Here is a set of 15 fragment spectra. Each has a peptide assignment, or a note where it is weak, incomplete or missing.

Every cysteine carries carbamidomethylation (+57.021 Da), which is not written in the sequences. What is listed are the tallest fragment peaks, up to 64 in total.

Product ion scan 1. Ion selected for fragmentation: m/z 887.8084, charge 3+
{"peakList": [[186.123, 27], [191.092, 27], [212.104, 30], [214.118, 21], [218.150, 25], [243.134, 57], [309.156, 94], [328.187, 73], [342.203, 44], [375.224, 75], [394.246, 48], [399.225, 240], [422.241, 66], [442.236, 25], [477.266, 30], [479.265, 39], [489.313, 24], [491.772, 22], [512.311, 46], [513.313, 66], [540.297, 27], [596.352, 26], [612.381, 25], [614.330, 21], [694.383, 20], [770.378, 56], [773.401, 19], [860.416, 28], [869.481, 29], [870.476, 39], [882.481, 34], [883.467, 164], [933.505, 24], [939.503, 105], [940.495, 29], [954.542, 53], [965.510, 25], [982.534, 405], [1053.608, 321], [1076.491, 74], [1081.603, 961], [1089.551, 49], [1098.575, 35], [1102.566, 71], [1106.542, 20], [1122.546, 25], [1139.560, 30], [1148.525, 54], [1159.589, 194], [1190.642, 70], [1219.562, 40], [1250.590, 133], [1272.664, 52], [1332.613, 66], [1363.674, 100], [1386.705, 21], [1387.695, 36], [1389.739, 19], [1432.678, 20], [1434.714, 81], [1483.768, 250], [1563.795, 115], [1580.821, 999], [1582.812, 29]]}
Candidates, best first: {"NVGDRVELVVPPNLGYGGTQHQLAK": "99%"}
Modified residues: none
Theoretical neutral mass: 2660.4034 Da
Neutral mass: 2660.403 Da
Fragment annotation:
y2 218.150
y5 596.352
y8 882.481
y9 939.503
y10 1102.566
y11 1159.589
y12 1272.664
y13 1386.705
y14 1483.768
y15 1580.821
b2 214.118
b7 770.378
b8 883.467
b8^2 442.236
b9 982.534
b9^2 491.772
b10 1081.603
b13 1389.739
y15-NH3 1563.795
b9-NH3 965.510
a2 186.123
a9 954.542
a10 1053.608
internal PN 212.104
internal EL 243.134
internal PPN 309.156
internal VEL 342.203
internal PPNL 422.241
internal PPNLG 479.265

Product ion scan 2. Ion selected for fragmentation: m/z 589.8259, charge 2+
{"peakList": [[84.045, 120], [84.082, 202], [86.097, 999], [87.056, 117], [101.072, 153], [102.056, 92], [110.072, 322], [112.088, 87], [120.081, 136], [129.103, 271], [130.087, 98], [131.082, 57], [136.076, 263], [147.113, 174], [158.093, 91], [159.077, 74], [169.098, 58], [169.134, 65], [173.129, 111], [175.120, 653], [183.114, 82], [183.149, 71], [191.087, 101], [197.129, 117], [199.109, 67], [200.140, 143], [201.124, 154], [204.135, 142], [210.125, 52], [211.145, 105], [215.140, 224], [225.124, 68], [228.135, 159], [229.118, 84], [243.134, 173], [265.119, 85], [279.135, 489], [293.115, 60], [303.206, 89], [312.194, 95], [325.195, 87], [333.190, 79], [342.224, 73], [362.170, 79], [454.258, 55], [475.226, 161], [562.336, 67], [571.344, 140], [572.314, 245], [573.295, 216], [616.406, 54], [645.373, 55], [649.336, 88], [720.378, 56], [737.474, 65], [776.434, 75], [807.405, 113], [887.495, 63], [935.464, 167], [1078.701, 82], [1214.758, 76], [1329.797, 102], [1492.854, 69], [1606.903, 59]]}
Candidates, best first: {"LSTTCSLIVGK": "99%"}
Modified residues: only the fixed ones
Theoretical neutral mass: 1177.6377 Da
Neutral mass: 1177.637 Da
Fragment annotation:
y1 147.113
y2 204.135
y3 303.206
y6 616.406
y7 776.434
b2 201.124
y1-H2O 129.103
y1-NH3 130.087
b2-H2O 183.114
a2 173.129
Imm-K-NH3 84.082
Imm-L/I 86.097

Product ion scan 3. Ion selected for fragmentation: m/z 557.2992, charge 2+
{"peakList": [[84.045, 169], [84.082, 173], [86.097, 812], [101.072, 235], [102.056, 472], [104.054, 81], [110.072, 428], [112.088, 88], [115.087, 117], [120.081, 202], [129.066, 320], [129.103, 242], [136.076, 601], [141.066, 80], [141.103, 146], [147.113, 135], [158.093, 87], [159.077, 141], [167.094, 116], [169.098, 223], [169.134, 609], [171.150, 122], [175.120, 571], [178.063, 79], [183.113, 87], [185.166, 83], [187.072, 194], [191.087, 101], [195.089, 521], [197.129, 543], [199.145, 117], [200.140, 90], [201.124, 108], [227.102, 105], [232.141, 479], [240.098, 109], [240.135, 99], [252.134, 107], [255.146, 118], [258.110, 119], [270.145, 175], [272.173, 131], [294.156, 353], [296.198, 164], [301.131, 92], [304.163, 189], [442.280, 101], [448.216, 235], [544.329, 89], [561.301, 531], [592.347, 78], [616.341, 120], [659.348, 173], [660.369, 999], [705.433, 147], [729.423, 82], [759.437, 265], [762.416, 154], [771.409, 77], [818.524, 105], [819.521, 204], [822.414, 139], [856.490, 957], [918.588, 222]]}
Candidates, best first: {"AGEPVVLTDGR": "99%"}
Modified residues: none
Theoretical neutral mass: 1112.5826 Da
Neutral mass: 1112.584 Da
Fragment annotation:
y1 175.120
y2 232.141
y4 448.216
y5 561.301
y6 660.369
y7 759.437
y8 856.490
b2 129.066
b3 258.110
y1-NH3 158.093
b3-H2O 240.098
a2 101.072
internal PVV 296.198
Imm-E-H2O 84.045
Imm-L/I 86.097
Imm-E 102.056
Imm-R-NH3 112.088

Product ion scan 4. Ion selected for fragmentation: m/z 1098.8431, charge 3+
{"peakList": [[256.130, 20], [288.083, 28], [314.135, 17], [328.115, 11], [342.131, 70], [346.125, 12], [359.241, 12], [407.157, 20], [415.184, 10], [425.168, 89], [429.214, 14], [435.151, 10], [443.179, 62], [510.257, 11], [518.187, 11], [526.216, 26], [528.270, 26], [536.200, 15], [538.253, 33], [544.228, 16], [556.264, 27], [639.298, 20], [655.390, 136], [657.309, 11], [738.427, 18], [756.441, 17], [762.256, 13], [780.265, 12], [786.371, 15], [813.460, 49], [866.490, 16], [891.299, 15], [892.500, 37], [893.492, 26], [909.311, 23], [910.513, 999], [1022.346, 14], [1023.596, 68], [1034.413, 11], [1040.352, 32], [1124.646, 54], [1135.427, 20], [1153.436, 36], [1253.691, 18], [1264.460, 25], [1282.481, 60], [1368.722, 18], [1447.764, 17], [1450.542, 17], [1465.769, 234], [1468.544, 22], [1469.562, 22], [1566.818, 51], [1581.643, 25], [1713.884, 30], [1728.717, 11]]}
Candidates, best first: {"DDGFTDEEMLEWLFTPDETLPGTPAQALR": "99%"}
Modified residues: none
Theoretical neutral mass: 3293.5074 Da
Neutral mass: 3293.507 Da
Fragment annotation:
y3 359.241
y6 655.390
y7 756.441
y8 813.460
y9 910.513
y10 1023.596
y11 1124.646
y12 1253.691
y13 1368.722
y14 1465.769
y15 1566.818
y16 1713.884
b3 288.083
b4 435.151
b5 536.200
b7 780.265
b8 909.311
b9 1040.352
b10 1153.436
b11 1282.481
b13 1581.643
b14 1728.717
y7-H2O 738.427
y9-H2O 892.500
y9-NH3 893.492
y14-H2O 1447.764
b5-H2O 518.187
b7-H2O 762.256
b8-H2O 891.299
b9-H2O 1022.346
b10-H2O 1135.427
b11-H2O 1264.460
b12-H2O 1450.542
a4 407.157
internal PGT 256.130
internal TPD 314.135
internal TDE-H2O 328.115
internal PDE 342.131
internal TDE 346.125
internal LEW 429.214
internal TPDE 443.179
internal PDETL 556.264

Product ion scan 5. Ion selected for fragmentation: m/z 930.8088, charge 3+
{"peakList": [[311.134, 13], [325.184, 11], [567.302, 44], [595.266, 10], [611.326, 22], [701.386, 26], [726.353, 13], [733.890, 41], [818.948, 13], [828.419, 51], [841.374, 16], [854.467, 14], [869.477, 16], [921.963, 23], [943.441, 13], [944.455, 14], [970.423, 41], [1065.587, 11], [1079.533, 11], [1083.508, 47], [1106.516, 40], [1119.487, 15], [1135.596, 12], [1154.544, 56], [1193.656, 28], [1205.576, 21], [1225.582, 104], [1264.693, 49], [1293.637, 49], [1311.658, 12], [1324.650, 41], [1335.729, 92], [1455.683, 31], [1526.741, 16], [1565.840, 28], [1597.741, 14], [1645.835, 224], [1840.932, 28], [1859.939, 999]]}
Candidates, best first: {"KHAGHAVPAPVQAAMVAALEDDAHVER": "99%"}
Modified residues: none
Theoretical neutral mass: 2789.4031 Da
Neutral mass: 2789.405 Da
Fragment annotation:
y5 611.326
y6 726.353
y7 841.374
y8 970.423
y9 1083.508
y10 1154.544
y11 1225.582
y12 1324.650
y13 1455.683
y14 1526.741
b7 701.386
b9 869.477
b11 1065.587
b12 1193.656
b13 1264.693
b14 1335.729
b15^2 733.890
b16 1565.840
b17^2 818.948
b18^2 854.467

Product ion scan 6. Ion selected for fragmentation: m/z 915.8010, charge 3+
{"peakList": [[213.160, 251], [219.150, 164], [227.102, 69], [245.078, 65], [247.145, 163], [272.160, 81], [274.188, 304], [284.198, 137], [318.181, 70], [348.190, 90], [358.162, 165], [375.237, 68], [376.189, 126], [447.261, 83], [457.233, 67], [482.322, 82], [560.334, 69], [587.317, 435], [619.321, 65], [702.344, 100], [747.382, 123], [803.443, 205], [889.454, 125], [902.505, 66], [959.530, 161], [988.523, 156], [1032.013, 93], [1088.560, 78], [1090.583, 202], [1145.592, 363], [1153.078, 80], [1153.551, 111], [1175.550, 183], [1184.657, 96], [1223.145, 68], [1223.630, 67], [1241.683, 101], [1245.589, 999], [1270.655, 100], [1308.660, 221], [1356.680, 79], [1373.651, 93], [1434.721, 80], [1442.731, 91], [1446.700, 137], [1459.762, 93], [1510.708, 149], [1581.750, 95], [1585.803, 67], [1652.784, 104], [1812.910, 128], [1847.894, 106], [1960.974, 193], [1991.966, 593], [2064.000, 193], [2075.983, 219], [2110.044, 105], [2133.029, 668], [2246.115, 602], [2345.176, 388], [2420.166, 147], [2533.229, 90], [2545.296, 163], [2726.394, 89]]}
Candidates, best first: {"VLLDELAPEIAAHQPFNGSAGPEDVR": "90%"}
Modified residues: none
Theoretical neutral mass: 2744.3770 Da
Neutral mass: 2744.381 Da
Fragment annotation:
y2 274.188
y12 1245.589
y13 1373.651
y14 1510.708
y15 1581.750
y16 1652.784
y19 1991.966
y20^2 1032.013
y22^2 1153.078
y23 2420.166
y24 2533.229
b2 213.160
internal LDE 358.162
internal PEIAAH 619.321

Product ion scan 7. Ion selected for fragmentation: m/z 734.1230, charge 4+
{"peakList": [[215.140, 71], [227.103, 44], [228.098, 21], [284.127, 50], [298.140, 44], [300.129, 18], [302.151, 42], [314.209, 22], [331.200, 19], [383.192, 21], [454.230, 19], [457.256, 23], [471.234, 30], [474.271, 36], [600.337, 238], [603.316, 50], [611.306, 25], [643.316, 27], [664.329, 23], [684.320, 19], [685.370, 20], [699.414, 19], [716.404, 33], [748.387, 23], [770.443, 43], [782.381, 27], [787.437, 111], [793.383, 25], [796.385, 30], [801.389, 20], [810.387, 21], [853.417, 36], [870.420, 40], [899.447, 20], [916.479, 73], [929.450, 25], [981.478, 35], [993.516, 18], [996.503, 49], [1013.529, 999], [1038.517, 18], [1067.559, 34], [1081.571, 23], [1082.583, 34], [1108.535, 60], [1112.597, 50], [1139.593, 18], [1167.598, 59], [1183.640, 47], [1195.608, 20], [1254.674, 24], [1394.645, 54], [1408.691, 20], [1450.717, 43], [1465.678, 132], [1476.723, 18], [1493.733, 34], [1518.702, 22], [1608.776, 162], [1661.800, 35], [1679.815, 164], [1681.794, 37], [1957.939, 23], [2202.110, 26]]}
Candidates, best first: {"TLGGGGGGKPDVAQGGGQNAAAVPEAIEAVER": "90%"}
Modified residues: none
Theoretical neutral mass: 2932.4639 Da
Neutral mass: 2932.463 Da
Fragment annotation:
y4 474.271
y5 603.316
y6 716.404
y7 787.437
y8 916.479
y9 1013.529
y10 1112.597
y11 1183.640
y12 1254.674
b2 215.140
b9 685.370
b12 996.503
b13 1067.559
b14 1195.608
b19 1608.776
b20 1679.815
y8-NH3 899.447
b10-NH3^2 383.192
b18-H2O 1476.723
b19-NH3^2 796.385
b20-H2O 1661.800
internal PE 227.103
internal PEA 298.140
internal PEAIEA 611.306

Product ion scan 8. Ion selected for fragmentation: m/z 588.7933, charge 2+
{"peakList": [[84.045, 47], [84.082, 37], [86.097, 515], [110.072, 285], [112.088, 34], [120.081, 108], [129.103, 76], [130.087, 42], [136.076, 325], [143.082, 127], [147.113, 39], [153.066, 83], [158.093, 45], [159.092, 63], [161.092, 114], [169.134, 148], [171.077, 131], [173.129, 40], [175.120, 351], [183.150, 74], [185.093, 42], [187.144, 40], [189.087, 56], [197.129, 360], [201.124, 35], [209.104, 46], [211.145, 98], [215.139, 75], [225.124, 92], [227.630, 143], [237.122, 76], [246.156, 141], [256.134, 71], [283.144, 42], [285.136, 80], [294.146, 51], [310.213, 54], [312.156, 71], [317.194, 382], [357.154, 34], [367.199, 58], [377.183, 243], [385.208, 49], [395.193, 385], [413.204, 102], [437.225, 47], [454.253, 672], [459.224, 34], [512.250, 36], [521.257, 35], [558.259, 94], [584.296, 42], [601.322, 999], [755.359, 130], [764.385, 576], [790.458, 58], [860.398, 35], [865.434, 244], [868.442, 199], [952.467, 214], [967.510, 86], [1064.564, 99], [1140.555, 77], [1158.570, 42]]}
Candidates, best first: {"(pyro)-QLSTYFHAAR": "99%"}
Modified residues: cyclisation to pyroglutamate on the N-terminus
Theoretical neutral mass: 1175.5724 Da
Neutral mass: 1175.572 Da
Fragment annotation:
y1 175.120
y2 246.156
y3 317.194
y4 454.253
y5 601.322
y6 764.385
y7 865.434
y8 952.467
b2 225.124
b3 312.156
b4 413.204
b7 860.398
y1-NH3 158.093
y4-NH3 437.225
y5-NH3 584.296
b3-H2O 294.146
b4-H2O 395.193
b5-H2O 558.259
a1 84.045
a2 197.129
a4 385.208
internal AA 143.082
internal ST-CO 161.092
internal ST-H2O 171.077
internal LS-CO 173.129
internal ST 189.087
internal LS 201.124
internal HA 209.104
internal FH 285.136
Imm-L/I 86.097
Imm-H 110.072
Imm-R-NH3 112.088
Imm-F 120.081
Imm-Y 136.076

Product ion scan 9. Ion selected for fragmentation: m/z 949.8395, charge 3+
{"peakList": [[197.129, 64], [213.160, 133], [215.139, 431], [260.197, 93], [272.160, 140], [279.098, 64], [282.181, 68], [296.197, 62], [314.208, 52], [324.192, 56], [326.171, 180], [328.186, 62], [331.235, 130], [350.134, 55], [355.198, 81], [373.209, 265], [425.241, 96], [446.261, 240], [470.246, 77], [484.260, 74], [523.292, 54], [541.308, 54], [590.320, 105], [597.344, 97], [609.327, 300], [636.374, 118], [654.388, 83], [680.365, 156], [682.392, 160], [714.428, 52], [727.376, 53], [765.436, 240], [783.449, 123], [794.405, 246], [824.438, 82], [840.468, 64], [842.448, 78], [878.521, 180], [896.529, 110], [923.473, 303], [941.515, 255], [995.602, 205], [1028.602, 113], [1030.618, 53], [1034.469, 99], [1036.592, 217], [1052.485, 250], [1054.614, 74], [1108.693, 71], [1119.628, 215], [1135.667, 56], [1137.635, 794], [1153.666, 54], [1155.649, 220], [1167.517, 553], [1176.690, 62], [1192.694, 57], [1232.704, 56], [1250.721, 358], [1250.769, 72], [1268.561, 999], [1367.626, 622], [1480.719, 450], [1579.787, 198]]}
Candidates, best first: {"TIGTPAIGMVLTLVIVTDEENAYDALK": "99%"}
Modified residues: none
Theoretical neutral mass: 2846.4987 Da
Neutral mass: 2846.497 Da
Fragment annotation:
y2 260.197
y3 331.235
y4 446.261
y5 609.327
y6 680.365
y7 794.405
y9 1052.485
y10 1167.517
y11 1268.561
y12 1367.626
y13 1480.719
y14 1579.787
b2 215.139
b3 272.160
b4 373.209
b7 654.388
b9 842.448
b10 941.515
b12 1155.649
y3-NH3 314.208
y9-H2O 1034.469
b2-H2O 197.129
b4-H2O 355.198
b6-H2O 523.292
b7-H2O 636.374
b9-H2O 824.438
b11-H2O 1036.592
b12-H2O 1137.635
b13-H2O 1250.721
internal VL 213.160
internal YD 279.098
internal PAI 282.181
internal AYD 350.134
internal PAIGM 470.246

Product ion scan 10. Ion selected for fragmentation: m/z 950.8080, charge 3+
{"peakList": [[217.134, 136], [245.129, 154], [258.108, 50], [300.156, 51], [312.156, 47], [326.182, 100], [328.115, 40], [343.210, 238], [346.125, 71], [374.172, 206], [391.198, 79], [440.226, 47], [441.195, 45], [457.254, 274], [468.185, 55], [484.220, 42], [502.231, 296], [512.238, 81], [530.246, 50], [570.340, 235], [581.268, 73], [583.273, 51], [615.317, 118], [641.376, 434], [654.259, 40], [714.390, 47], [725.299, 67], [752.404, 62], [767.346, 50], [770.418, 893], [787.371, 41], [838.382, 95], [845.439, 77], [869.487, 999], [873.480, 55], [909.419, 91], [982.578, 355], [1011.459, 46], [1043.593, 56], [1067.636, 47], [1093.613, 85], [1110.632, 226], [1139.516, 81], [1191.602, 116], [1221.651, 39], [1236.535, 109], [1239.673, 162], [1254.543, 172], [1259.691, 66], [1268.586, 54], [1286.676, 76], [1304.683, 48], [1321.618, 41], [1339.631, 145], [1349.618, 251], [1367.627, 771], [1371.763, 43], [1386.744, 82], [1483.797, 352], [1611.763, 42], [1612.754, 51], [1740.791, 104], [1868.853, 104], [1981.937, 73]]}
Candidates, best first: {"ETDLAAWSHQDLPFEQLVEALNPAR": "99%"}
Modified residues: none
Theoretical neutral mass: 2849.3984 Da
Neutral mass: 2849.402 Da
Fragment annotation:
y3 343.210
y4 457.254
y5 570.340
y6 641.376
y7 770.418
y8 869.487
y9 982.578
y10 1110.632
y11 1239.673
y12 1386.744
y13 1483.797
b3 346.125
b5 530.246
b7 787.371
b9 1011.459
b10 1139.516
b11 1254.543
b12 1367.627
b14 1611.763
b15 1740.791
b16 1868.853
b17 1981.937
y3-NH3 326.182
y4-NH3 440.226
y7-H2O 752.404
y10-NH3 1093.613
b3-H2O 328.115
b4-H2O 441.195
b5-H2O 512.238
b6-H2O 583.273
b11-H2O 1236.535
b12-H2O 1349.618
a12 1339.631
internal PF-CO 217.134
internal PF 245.129
internal EQ 258.108
internal DLA 300.156
internal PFE 374.172
internal SHQD 468.185
internal PFEQ 502.231
internal PFEQL 615.317
b14 M+1 1612.754

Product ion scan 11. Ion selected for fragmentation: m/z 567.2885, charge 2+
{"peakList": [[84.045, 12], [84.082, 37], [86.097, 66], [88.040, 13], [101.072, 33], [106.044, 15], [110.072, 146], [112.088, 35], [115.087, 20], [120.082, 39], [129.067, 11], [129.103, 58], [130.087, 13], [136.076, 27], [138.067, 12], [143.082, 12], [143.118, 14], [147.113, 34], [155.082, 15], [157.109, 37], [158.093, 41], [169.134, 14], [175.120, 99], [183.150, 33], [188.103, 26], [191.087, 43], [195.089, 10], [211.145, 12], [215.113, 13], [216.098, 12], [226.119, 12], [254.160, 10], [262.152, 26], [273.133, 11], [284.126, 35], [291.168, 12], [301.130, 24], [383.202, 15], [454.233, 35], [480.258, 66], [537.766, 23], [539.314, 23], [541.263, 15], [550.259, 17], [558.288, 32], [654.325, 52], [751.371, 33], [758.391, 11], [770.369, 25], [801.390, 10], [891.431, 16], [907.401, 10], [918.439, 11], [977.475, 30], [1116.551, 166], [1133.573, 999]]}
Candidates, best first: {"RPEGVDFTGR": "99%"}
Modified residues: none
Theoretical neutral mass: 1132.5625 Da
Neutral mass: 1132.562 Da
Fragment annotation:
y1 175.120
y4 480.258
y7 751.371
y9 977.475
b2 254.160
b3 383.202
b6 654.325
b7 801.390
y1-H2O 157.109
y1-NH3 158.093
y2-NH3 215.113
p-H2O^2 558.288
p 1133.573
Imm-E-H2O 84.045
Imm-D 88.040
Imm-R-NH3 112.088
Imm-F 120.082

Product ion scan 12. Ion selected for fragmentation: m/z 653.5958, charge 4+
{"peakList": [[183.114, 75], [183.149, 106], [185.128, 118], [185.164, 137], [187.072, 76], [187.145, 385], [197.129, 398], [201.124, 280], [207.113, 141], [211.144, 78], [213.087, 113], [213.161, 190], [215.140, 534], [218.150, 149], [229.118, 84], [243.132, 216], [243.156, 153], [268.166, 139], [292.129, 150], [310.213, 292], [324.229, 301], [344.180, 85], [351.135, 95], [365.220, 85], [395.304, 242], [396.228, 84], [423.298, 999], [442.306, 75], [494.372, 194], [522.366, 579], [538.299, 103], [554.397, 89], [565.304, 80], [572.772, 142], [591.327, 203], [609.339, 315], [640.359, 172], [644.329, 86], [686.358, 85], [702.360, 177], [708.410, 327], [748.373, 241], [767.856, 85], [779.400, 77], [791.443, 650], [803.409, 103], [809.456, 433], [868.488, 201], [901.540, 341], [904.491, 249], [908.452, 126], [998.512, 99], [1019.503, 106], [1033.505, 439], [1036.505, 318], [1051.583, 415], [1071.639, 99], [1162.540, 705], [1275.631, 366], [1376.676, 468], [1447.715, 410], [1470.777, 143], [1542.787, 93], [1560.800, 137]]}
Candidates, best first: {"TVVHTAVTIELATLEETTHEAFAK": "99%"}
Modified residues: none
Theoretical neutral mass: 2610.3541 Da
Neutral mass: 2610.354 Da
Fragment annotation:
y2 218.150
y3 365.220
y3^2 183.114
y5 565.304
y6 702.360
y7 803.409
y9 1033.505
y10 1162.540
y11 1275.631
y12 1376.676
y13 1447.715
y14 1560.800
b2 201.124
b5 538.299
b6 609.339
b7 708.410
b8 809.456
b10 1051.583
y10-H2O^2 572.772
y14-H2O 1542.787
b6-H2O 591.327
b8-H2O 791.443
b8-H2O^2 396.228
internal LA 185.128
internal TI-CO 187.145
internal TI-H2O 197.129
internal TI 215.140
internal TIE 344.180

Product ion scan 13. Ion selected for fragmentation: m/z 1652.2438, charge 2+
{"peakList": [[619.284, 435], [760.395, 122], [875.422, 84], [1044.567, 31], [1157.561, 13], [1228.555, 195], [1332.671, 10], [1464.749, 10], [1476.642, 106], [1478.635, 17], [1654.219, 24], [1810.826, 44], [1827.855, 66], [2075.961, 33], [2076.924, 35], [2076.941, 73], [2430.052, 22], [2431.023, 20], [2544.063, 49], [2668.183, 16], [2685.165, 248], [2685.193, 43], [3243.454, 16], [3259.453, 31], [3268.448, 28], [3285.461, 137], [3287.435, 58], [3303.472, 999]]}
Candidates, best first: {"FRAEDPASGPMTTDQGVTVDHTDDSLQAGER": "60%", "other": "40%"}
Neutral mass: 3302.473 Da
Fragment annotation:
y7 760.395
y8 875.422
y11 1228.555
y17 1827.855
y23 2430.052
y26 2685.193
b5 619.284
b14 1476.642
b20 2075.961
b24 2544.063
y17-NH3 1810.826
y26-NH3 2668.183
p 3303.472

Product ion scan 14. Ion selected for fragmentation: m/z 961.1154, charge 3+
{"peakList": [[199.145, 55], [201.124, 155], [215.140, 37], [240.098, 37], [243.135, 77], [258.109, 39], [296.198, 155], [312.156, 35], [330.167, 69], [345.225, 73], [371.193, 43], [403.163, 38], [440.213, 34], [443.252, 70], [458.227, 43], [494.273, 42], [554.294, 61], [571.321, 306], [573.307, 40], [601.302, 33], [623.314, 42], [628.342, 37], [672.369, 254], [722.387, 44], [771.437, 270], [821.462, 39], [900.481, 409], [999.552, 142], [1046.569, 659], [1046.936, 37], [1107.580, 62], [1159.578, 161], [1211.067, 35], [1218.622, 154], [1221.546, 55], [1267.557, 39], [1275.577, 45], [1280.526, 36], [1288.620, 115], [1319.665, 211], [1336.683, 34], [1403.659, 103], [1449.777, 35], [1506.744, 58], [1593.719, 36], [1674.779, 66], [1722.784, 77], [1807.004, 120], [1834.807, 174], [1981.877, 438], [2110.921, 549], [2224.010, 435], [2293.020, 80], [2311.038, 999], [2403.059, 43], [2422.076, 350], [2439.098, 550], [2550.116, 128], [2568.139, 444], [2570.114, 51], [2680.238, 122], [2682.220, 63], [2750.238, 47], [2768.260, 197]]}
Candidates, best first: {"LSLEQSLEFCRDDECVEVTPEAVR": "99%"}
Modified residues: only the fixed ones
Theoretical neutral mass: 2880.3270 Da
Neutral mass: 2880.324 Da
Fragment annotation:
y3 345.225
y5 571.321
y6 672.369
y9 999.552
y10 1159.578
y11 1288.620
y12 1403.659
y14 1674.779
y15 1834.807
y18 2224.010
y20 2439.098
y21 2568.139
y23 2768.260
b2 201.124
b4 443.252
b7 771.437
b8 900.481
b13 1593.719
b14 1722.784
b16 1981.877
b17 2110.921
b19 2311.038
y5-NH3 554.294
y20-NH3 2422.076
y21-H2O 2550.116
y21-H2O^2 1275.577
y23-H2O 2750.238
b3-H2O 296.198
b19-H2O 2293.020
internal LE-CO 215.140
internal EQ-H2O 240.098
internal LE 243.135
internal EQ 258.109
internal SLE-H2O 312.156
internal SLE 330.167
internal LEQ 371.193
internal SLEQ 458.227

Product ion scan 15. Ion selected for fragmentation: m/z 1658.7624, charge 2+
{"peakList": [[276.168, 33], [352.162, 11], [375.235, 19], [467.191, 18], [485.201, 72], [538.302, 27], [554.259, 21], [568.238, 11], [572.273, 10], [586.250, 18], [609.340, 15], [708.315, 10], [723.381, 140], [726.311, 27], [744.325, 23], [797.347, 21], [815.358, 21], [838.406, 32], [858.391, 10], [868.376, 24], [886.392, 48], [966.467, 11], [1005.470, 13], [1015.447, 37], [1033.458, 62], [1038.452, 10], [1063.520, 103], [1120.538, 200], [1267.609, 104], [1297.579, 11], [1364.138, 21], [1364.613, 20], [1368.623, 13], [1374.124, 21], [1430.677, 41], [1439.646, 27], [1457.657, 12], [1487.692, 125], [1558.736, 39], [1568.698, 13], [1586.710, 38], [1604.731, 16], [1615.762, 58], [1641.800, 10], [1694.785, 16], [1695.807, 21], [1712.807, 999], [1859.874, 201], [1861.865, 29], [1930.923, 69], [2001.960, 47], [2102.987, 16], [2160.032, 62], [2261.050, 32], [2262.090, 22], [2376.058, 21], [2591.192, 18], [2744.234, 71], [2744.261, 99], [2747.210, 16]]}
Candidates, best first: {"GLADGGTPGGGTDTGTAAFPGAGYFGPGADNAYVTR": "99%"}
Modified residues: none
Theoretical neutral mass: 3315.5069 Da
Neutral mass: 3315.510 Da
Fragment annotation:
y2 276.168
y3 375.235
y4 538.302
y5 609.340
y6 723.381
y7 838.406
y9 966.467
y10 1063.520
y11 1120.538
y12 1267.609
y13 1430.677
y14 1487.692
y15 1558.736
y16 1615.762
y17 1712.807
y18 1859.874
y19 1930.923
y20 2001.960
y21 2102.987
y22 2160.032
y23 2261.050
y24 2376.058
y27 2591.192
b7 572.273
b18 1457.657
b19 1604.731
y17-H2O 1694.785
y17-NH3 1695.807
y29-H2O^2 1364.138
y29-NH3^2 1364.613
b7-H2O 554.259
b13-H2O 1038.452
b16-H2O 1297.579
b17-H2O 1368.623
b18-H2O 1439.646
b19-H2O 1586.710
internal PGGGTD 485.201

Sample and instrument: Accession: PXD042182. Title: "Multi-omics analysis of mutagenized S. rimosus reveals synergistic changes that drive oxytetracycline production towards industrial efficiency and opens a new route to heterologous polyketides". Sample species: Streptomyces rimosus subsp. rimosus. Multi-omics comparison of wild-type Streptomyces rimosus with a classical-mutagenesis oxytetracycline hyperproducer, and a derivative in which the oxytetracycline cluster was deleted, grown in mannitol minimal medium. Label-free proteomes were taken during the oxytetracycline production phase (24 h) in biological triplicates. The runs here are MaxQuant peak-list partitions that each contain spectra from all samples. Proteolytic enzyme: trypsin. Instrument | Q Exactive HF. Where isotope peaks gave a fragment's charge, it was converted to its singly charged m/z.